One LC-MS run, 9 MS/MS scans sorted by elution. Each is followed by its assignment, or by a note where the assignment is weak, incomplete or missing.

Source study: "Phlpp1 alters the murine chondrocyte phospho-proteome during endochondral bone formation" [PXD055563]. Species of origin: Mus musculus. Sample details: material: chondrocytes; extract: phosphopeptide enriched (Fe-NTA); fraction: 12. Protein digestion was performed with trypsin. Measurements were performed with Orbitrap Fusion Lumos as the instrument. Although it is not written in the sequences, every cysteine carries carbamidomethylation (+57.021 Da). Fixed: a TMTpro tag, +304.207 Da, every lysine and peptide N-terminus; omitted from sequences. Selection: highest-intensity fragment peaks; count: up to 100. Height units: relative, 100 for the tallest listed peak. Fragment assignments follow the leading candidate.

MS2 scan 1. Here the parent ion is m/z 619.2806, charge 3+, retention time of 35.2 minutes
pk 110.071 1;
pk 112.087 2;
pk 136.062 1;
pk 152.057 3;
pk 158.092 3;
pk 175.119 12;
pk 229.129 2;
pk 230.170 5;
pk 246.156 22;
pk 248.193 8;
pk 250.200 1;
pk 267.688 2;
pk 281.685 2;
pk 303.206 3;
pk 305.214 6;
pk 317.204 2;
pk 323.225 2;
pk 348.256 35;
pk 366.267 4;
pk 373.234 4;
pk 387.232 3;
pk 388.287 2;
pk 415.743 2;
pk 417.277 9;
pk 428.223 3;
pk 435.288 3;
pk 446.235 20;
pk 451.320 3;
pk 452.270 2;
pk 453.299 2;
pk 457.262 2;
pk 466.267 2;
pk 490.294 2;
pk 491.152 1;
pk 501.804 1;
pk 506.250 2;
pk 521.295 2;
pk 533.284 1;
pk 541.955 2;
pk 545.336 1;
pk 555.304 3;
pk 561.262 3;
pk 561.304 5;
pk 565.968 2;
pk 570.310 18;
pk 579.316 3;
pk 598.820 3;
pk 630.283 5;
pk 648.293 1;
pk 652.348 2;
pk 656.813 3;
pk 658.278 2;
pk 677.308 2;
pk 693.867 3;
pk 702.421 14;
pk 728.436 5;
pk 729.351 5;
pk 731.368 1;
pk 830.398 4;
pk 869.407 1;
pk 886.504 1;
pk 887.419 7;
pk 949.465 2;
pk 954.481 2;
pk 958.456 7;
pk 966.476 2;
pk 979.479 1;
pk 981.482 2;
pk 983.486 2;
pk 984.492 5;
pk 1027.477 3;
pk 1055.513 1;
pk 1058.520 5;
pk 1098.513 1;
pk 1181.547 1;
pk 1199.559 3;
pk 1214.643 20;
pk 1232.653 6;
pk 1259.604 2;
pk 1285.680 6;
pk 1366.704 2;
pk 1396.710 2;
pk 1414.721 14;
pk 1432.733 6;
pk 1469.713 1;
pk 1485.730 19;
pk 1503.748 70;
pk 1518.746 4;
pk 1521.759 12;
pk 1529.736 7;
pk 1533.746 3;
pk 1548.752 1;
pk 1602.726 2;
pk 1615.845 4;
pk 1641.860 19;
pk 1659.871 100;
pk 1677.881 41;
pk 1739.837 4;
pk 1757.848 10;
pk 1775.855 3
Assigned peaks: y1 = 175.119; y2 = 246.156; y4 = 446.235; y5 = 561.262; b2 2+ = 281.685; b3 2+ = 317.204; b9 2+ = 648.293; y1-NH3 = 158.092; y2-NH3 = 229.129; y4-H2O = 428.223; y6-H3PO4 = 630.283; y7-H3PO4 = 729.351; y8-H3PO4 = 830.398; y9-H3PO4 = 887.419; y10-H3PO4 = 958.456; b2-NH3 = 545.336; b4-H3PO4 = 702.421; b5-H3PO4 2+ = 387.232; b6-H3PO4 2+ = 415.743; b7-H3PO4 2+ = 466.267; b7-H2O 2+ = 506.250; b10-H3PO4 2+ = 656.813; R-NH3 immonium = 112.087; cleaved tag = 305.214
Sequences that fit:
1. RTAS[Phospho]AGTVS[Phospho]DAEAR | 0.80
2. RTAS[Phospho]AGT[Phospho]VSDAEAR | 0.15

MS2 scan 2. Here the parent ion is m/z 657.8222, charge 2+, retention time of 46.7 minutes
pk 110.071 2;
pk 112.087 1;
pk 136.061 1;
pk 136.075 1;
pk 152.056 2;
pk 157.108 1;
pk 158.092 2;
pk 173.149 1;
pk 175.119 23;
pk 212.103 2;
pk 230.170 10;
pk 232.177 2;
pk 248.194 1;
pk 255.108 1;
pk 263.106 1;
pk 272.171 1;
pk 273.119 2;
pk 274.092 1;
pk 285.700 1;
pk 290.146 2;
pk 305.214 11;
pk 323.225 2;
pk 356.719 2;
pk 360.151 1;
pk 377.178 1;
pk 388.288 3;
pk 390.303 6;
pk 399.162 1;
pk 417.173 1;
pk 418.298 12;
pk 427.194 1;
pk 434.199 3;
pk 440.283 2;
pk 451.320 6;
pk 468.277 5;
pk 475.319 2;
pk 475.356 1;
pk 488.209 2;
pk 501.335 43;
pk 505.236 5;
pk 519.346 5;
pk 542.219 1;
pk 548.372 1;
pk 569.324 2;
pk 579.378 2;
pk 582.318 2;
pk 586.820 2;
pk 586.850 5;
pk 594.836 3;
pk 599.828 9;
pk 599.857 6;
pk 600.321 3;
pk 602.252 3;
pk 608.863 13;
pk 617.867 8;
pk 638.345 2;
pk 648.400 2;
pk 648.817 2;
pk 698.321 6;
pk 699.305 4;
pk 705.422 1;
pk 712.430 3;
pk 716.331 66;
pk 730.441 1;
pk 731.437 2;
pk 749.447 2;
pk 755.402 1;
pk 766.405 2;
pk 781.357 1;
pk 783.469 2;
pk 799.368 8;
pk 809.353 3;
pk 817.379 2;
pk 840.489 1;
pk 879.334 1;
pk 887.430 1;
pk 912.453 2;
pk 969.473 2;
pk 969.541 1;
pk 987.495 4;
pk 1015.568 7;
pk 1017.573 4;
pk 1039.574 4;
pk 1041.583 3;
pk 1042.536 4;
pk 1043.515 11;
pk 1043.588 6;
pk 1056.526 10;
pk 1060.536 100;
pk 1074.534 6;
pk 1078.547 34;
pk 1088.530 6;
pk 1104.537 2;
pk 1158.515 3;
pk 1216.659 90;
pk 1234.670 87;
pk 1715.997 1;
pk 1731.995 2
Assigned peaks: y1 = 175.119; y2 = 290.146; y3 = 377.178; y4 = 434.199; y5 = 505.236; y7 = 716.331; b1 = 418.298; y1-H2O = 157.108; y1-NH3 = 158.092; y2-NH3 = 273.119; y3-NH3 = 360.151; y4-NH3 = 417.173; y5-NH3 = 488.209; y6-NH3 = 602.252; y7-H2O = 698.321; y7-NH3 = 699.305; y8-H3PO4 = 799.368; y8-H2O = 879.334; b2-H3PO4 = 501.335; b4-H3PO4 = 712.430; b5-H3PO4 = 783.469; b6-H3PO4 = 840.489; a1 = 390.303; precursor-H2O 2+ = 648.817; internal PNAGS = 427.194; internal PNAGSD = 542.219; R-NH3 immonium = 112.087; cleaved tag = 305.214
Sequences that fit:
1. LT[Phospho]PNAGSDR | 0.99
Mods: phosphorylation on T2

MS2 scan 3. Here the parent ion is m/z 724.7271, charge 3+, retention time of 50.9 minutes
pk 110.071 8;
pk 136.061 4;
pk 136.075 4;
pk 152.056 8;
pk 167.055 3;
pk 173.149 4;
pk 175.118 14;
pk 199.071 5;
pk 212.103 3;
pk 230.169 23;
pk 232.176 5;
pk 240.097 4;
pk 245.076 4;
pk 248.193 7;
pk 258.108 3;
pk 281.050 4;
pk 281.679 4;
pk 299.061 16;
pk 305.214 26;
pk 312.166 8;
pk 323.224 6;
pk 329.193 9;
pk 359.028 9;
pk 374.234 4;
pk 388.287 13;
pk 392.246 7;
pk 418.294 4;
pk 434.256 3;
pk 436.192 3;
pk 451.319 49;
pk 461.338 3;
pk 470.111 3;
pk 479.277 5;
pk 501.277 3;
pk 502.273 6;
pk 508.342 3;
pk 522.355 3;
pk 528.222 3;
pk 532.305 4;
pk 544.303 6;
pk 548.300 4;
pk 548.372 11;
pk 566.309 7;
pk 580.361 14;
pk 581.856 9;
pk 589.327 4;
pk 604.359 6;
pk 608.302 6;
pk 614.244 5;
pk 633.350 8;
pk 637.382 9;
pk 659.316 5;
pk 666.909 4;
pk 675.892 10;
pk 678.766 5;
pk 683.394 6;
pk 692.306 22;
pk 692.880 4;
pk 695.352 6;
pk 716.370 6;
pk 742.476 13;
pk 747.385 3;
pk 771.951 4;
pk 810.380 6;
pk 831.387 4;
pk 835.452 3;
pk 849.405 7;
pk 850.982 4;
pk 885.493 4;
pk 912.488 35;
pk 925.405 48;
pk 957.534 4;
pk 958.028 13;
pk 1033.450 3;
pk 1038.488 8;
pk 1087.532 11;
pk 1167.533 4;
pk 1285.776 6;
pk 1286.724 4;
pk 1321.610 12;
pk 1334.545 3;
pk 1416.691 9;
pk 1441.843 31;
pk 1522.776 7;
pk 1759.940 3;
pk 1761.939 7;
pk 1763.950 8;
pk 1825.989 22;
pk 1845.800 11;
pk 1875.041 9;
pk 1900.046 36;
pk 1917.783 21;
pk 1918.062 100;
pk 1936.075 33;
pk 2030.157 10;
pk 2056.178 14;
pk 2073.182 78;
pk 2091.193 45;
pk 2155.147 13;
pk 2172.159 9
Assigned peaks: y1 = 175.118; y3 = 329.193; y5 = 501.277; y7 = 716.370; y9 = 912.488; y11 = 1441.843; y12 2+ = 771.951; b1 = 392.246; y3-NH3 = 312.166; b3-H3PO4 = 532.305; b4-H3PO4 = 633.350; b6-H3PO4 2+ = 581.856; precursor = 2172.159; cleaved tag = 305.214
Sequences that fit:
1. SGT[Phospho]TPKPVTNATPGR | 0.60
2. S[Phospho]GTTPKPVTNATPGR | 0.25
3. SGTT[Phospho]PKPVTNATPGR | 0.15

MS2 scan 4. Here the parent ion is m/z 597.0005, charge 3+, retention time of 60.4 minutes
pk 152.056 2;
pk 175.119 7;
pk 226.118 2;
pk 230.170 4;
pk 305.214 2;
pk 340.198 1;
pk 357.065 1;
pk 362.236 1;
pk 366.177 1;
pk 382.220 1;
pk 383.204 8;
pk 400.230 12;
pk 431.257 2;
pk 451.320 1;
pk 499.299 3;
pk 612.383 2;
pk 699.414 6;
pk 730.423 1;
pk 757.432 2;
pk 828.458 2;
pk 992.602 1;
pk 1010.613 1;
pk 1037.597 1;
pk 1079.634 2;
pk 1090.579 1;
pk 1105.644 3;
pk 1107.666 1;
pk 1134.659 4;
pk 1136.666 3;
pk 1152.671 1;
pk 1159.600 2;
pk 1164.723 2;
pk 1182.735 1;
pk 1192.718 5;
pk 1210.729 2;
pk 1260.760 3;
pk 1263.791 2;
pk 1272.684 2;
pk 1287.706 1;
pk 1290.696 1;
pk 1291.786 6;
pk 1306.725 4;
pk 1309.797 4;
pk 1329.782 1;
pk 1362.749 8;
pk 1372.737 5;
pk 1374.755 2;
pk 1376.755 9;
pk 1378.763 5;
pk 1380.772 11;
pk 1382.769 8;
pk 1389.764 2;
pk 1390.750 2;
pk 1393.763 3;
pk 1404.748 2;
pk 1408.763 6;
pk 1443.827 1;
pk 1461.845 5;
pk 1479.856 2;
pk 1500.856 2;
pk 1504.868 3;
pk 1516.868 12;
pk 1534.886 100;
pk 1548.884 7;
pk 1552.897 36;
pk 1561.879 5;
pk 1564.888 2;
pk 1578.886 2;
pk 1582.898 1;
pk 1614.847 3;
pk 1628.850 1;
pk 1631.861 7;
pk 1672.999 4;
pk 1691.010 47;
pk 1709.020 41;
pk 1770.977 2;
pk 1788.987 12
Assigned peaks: y1 = 175.119; y3 = 400.230; y4 = 499.299; y5 = 612.383; y6 = 699.414; y7 = 828.458; y8 = 1260.760; b1 = 362.236; b4 = 1090.579; b6 = 1290.696; b7 = 1389.764; y3-H2O = 382.220; y3-NH3 = 383.204; y9-H3PO4 = 1329.782; b2-H3PO4 = 431.257; b4-H3PO4 = 992.602; b5-H3PO4 = 1079.634; b5-H2O = 1159.600; b6-H3PO4 = 1192.718; b6-H2O = 1272.684; b7-H3PO4 = 1291.786; b7-NH3 = 1372.737; precursor = 1788.987; cleaved tag = 305.214
Sequences that fit:
1. GS[Phospho]KESLVPQR | 0.99
Mods: phosphorylation on S2

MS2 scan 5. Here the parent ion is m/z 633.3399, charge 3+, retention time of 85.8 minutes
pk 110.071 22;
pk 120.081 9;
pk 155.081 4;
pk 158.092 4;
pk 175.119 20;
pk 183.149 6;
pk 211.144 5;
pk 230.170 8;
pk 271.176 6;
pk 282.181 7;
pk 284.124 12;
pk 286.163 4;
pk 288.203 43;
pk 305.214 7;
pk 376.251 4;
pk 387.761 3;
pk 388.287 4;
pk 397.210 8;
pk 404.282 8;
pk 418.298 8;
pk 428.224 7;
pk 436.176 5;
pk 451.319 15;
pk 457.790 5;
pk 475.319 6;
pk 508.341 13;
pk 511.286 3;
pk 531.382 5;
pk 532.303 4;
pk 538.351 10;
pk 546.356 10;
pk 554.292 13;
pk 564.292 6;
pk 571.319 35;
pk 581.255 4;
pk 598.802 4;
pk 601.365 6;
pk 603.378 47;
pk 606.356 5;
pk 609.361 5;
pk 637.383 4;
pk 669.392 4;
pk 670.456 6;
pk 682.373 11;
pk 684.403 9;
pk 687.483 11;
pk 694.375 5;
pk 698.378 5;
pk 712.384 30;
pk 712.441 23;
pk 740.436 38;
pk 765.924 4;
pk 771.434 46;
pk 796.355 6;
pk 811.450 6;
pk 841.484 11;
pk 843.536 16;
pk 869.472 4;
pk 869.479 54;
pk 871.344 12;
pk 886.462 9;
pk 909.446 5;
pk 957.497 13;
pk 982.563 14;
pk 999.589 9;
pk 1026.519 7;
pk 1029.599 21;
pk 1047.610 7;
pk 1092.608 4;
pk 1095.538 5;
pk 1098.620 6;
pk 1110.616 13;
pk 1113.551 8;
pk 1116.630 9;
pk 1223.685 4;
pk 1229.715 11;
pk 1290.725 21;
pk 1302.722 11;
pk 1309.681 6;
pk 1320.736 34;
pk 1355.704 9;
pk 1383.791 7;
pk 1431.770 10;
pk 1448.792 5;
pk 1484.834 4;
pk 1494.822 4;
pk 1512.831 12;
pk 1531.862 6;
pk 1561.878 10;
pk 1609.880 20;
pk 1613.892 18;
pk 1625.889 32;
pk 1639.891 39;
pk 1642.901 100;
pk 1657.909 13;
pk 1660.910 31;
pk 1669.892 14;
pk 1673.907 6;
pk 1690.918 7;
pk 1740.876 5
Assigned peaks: y1 = 175.119; y2 = 288.203; y5 = 571.319; y5 2+ = 286.163; y6 = 684.403; y7 = 771.434; y8 = 886.462; y9 = 957.497; b1 = 418.298; b2 = 531.382; b3 = 687.483; b4 2+ = 387.761; b7 2+ = 564.292; y1-NH3 = 158.092; y2-NH3 = 271.176; y5-NH3 = 554.292; y10-H3PO4 = 1026.519; y11-H3PO4 = 1113.551; b3-NH3 = 670.456; b5-H3PO4 = 843.536; b6-H3PO4 2+ = 457.790; b7-H3PO4 = 1029.599; b8-H3PO4 = 1116.630; b8-H2O 2+ = 598.802; b9-H3PO4 = 1229.715; b9-H2O = 1309.681; b11-H3PO4 = 1383.791; b12-H3PO4 = 1512.831; internal PGE = 284.124; internal LPGE = 397.210; cleaved tag = 305.214
Sequences that fit:
1. LLRSS[Phospho]ADSLPGELR | 0.95
Mods: phosphorylation on S5

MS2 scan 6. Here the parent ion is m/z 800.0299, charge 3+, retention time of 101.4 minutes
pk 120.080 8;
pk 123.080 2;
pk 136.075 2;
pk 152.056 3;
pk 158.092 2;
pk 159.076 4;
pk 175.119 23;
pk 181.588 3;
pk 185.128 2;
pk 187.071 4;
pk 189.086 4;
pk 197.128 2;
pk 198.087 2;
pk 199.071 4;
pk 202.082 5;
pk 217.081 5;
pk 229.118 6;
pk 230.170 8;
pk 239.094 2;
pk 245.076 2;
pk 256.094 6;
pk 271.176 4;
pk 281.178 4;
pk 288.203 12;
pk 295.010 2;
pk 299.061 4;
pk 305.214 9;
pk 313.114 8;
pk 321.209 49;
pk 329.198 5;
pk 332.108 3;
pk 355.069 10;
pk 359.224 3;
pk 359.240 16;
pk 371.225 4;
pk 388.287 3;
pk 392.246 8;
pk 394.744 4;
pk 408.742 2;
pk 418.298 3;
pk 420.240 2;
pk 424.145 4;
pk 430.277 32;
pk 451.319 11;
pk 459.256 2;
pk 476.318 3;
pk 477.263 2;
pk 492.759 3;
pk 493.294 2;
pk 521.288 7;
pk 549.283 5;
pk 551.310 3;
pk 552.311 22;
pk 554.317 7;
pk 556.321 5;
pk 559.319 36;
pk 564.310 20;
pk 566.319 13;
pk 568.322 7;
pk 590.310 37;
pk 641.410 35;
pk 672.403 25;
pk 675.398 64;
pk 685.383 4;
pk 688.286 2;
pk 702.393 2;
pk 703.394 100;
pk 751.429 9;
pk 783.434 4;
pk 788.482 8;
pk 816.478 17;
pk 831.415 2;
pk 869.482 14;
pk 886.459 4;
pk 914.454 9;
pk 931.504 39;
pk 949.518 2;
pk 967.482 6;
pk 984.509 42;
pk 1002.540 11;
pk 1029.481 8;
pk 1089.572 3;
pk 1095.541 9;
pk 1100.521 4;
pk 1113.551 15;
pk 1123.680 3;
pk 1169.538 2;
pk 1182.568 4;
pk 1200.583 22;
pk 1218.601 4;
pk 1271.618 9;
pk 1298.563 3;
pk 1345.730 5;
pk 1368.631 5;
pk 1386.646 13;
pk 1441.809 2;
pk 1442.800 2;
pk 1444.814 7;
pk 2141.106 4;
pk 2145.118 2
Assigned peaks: y1 = 175.119; y2 = 288.203; y3 = 359.240; y4 = 430.277; y5 = 559.319; y6 = 672.403; y11 = 1298.563; b1 = 392.246; b2 = 521.288; b3 = 688.286; b5 = 914.454; b6 = 1029.481; b7 = 1100.521; y1-NH3 = 158.092; y2-NH3 = 271.176; y7-NH3 = 783.434; y8-H3PO4 = 869.482; y9-H3PO4 = 984.509; y9-H3PO4 2+ = 492.759; y10-H3PO4 = 1113.551; y11-H3PO4 = 1200.583; y12-H3PO4 = 1271.618; y13-H3PO4 = 1386.646; b3-H3PO4 = 590.310; b4-H3PO4 = 703.394; b5-H3PO4 = 816.478; b6-H3PO4 = 931.504; b7-H3PO4 = 1002.540; b8-H3PO4 = 1089.572; b8-H2O = 1169.538; a2 = 493.294; a5 = 886.459; internal AS = 159.076; internal AI = 185.128; internal DA = 187.071; internal SE-CO = 189.086; internal SE-H2O = 199.071; internal SE = 217.081; internal ID = 229.118; internal ED = 245.076; internal SED = 332.108; cleaved tag = 305.214
Sequences that fit:
1. SES[Phospho]LIDASEDS[Phospho]QLEAAIR | 0.99
Mods: phosphorylation on S3 and phosphorylation on S11

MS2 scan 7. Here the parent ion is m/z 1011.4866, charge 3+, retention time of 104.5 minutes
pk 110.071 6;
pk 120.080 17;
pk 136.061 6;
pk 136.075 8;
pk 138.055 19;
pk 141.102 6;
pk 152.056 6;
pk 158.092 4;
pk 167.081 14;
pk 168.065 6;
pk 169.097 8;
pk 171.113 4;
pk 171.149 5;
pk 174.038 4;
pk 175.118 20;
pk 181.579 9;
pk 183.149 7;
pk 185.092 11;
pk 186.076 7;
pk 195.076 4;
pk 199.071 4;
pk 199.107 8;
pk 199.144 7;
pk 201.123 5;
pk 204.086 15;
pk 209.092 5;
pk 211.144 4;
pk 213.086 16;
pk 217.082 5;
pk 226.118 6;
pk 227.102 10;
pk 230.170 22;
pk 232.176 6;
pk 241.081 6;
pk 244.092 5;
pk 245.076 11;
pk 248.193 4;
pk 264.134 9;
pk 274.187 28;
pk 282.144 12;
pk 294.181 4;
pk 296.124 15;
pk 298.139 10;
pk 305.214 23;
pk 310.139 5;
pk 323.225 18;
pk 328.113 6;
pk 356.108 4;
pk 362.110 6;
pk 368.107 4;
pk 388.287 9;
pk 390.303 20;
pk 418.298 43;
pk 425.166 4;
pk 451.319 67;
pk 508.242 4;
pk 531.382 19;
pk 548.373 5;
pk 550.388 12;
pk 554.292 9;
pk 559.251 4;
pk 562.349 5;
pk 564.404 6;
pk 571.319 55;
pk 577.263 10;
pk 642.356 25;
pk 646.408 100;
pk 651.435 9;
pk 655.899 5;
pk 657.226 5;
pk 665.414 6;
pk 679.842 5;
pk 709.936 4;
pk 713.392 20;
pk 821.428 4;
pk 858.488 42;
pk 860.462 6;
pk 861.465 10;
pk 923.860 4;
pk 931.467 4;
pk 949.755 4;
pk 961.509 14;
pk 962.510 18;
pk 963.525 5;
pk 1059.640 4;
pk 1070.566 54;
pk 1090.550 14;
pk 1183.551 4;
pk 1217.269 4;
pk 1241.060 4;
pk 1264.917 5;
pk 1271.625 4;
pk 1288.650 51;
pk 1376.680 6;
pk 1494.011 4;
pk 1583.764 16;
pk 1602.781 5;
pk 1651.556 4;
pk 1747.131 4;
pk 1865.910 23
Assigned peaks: y1 = 175.118; y2 = 274.187; y5 = 571.319; y6 = 642.356; y7 = 713.392; y8 = 860.462; y9 = 961.509; y10 = 1090.550; y12 = 1288.650; b1 = 418.298; b2 = 531.382; b3 = 646.408; b5 = 858.488; b7 = 1070.566; y1-NH3 = 158.092; y5-NH3 = 554.292; y12-NH3 = 1271.625; y15-H3PO4 = 1583.764; a1 = 390.303; internal AP-CO = 141.102; internal PS-H2O = 167.081; internal AP = 169.097; internal PT-CO = 171.113; internal PS = 185.092; internal PT = 199.107; internal PE-H2O = 209.092; internal DP = 213.086; internal PE = 227.102; internal PPS-H2O = 264.134; internal PPS = 282.144; internal PAE = 298.139; internal PDP = 310.139; internal DPD = 328.113; internal DPDP = 425.166; internal PPSPE = 508.242; F immonium = 120.080; cleaved tag = 305.214
Sequences that fit:
1. ILDPDPDPPSPES[Phospho]PTETFAAPAEVR | 0.85
2. ILDPDPDPPS[Phospho]PESPTETFAAPAEVR | 0.10
Mods: phosphorylation on S13

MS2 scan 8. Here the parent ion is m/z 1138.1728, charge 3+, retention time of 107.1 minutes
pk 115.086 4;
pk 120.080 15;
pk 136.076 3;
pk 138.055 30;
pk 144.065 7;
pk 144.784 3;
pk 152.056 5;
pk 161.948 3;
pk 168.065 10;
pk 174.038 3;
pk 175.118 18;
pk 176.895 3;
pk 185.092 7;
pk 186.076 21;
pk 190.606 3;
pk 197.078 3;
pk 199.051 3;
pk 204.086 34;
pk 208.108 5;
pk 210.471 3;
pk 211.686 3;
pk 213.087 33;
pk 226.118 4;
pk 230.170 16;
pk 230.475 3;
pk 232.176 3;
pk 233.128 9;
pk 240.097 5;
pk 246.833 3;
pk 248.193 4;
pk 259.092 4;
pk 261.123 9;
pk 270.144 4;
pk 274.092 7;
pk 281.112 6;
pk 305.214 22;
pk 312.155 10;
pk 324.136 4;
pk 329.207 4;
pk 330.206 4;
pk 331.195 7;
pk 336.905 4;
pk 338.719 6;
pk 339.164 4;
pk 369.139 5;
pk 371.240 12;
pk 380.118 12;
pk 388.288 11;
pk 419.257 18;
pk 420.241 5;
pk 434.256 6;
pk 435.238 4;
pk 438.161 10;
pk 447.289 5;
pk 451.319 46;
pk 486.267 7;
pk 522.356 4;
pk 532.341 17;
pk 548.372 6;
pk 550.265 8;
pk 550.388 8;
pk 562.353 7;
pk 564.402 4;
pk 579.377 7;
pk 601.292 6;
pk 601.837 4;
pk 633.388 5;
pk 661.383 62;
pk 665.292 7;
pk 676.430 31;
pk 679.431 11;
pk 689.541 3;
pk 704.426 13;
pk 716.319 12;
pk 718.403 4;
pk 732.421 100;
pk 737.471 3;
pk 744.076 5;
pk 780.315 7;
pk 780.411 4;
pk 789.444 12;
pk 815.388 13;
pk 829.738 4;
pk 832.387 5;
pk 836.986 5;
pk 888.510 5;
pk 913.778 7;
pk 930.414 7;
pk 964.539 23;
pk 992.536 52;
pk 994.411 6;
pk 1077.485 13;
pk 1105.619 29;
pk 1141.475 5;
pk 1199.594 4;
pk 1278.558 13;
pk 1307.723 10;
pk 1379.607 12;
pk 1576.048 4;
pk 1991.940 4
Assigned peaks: y1 = 175.118; y3 = 435.238; y4 = 550.265; y5 = 665.292; y6 = 780.315; y8 = 994.411; y9 = 1141.475; b1 = 419.257; b2 = 532.341; b3 = 661.383; b4 = 732.421; b6 = 992.536; b7 = 1105.619; y3-CH4SO = 371.240; y4-CH4SO = 486.267; y5-CH4SO = 601.292; y6-CH4SO = 716.319; y7-CH4SO = 815.388; y8-CH4SO = 930.414; y9-CH4SO = 1077.485; y11-CH4SO = 1278.558; y12-CH4SO = 1379.607; a3 = 633.388; a4 = 704.426; a6 = 964.539; internal PDV = 312.155; F immonium = 120.080; Y immonium = 136.076; cleaved tag = 305.214
Sequences that fit:
1. NLEAPYIPDVSS[Phospho]PSDTSNFDVDDDM[Oxidation]LR | 0.35
2. NLEAPYIPDVS[Phospho]SPSDTSNFDVDDDM[Oxidation]LR | 0.20
3. NLEAPYIPDVSSPSDTS[Phospho]NFDVDDDM[Oxidation]LR | 0.20
4. NLEAPYIPDVSSPSDT[Phospho]SNFDVDDDM[Oxidation]LR | 0.15
5. another sequence or form | 0.10

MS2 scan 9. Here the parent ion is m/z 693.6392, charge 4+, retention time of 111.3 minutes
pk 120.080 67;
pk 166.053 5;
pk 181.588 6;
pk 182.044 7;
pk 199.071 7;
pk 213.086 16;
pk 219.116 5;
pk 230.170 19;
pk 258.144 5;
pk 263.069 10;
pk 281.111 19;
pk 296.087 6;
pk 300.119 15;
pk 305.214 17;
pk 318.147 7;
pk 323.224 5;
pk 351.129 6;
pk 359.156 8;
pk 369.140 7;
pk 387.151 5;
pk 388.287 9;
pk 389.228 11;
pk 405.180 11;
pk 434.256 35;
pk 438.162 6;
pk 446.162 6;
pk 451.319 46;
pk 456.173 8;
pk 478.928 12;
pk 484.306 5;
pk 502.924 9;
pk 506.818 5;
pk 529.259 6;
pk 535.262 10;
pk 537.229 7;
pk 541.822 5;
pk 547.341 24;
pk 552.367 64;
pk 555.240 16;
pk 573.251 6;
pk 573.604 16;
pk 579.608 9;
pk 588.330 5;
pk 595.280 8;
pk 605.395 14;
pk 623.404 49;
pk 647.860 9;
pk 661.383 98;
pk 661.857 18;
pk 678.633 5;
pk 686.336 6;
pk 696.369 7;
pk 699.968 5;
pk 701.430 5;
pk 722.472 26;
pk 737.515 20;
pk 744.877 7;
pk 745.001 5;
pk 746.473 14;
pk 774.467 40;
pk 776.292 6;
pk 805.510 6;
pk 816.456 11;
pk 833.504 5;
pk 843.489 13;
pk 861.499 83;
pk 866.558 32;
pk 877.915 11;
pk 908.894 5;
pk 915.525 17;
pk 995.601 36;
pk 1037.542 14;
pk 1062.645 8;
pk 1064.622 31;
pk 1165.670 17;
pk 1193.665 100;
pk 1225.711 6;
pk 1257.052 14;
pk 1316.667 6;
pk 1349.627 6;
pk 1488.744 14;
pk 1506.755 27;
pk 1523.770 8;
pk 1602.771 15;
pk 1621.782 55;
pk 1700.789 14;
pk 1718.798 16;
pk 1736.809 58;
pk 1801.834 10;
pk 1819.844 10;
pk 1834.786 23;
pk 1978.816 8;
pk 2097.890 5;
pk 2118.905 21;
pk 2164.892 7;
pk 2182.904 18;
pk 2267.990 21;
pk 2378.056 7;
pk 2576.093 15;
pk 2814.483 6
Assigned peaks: y1 = 451.319; y2 = 552.367; y3 = 623.404; y4 = 722.472; y9 = 1225.711; b1 = 434.256; b2 = 547.341; b3 = 661.383; b4 = 774.467; b5 = 861.499; y3-H2O = 605.395; y5-CH4SO = 805.510; y8-CH4SO = 1062.645; b5-H2O = 843.489; b10-H2O = 1316.667; a4 = 746.473; a5 = 833.504; internal SGL = 258.144; internal SPD = 300.119; internal GLM[Oxidation] = 318.147; internal SPDS = 387.151; internal SGLM[Oxidation] = 405.180; internal PDSSSV = 573.251; cleaved tag = 305.214
Sequences that fit:
1. EINLSPDSSSVIVSGLM[Oxidation]VATK | 0.99
Mods: oxidation on M17